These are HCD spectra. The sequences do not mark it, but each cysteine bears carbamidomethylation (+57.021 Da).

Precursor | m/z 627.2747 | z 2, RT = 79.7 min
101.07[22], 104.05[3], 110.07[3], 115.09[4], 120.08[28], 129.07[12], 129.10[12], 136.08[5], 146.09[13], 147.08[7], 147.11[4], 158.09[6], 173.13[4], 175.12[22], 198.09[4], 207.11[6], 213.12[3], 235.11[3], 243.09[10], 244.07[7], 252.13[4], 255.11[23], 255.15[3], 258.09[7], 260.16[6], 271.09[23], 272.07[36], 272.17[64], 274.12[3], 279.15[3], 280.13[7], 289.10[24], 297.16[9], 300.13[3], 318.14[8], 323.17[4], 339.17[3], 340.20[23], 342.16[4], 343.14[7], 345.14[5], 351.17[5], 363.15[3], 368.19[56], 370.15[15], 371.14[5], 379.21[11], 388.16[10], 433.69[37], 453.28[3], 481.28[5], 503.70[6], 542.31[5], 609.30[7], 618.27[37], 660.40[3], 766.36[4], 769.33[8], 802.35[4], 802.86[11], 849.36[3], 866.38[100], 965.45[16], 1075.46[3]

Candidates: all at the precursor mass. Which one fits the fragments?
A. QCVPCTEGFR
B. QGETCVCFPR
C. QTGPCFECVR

A; QCVPCTEGFR. Matched b and y ions stand at 9 for A, 2 for B and 1 for C.

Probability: 99%
Peak annotations: 866.38 y7 | 433.69 y7^2 | 618.27 precursor-18^2 | 272.07 b2-17 | 120.08 imm. F | 289.10 b2 | 271.09 b2-18 | 175.12 y1 | 101.07 a1 | 965.45 y8 | 370.15 b3-18 | 379.21 y3 | 388.16 b3 | 769.33 y6 | 609.30 y5 | 258.09 internal-PC | 158.09 y1-17 | 371.14 b3-17 | 849.36 y7-17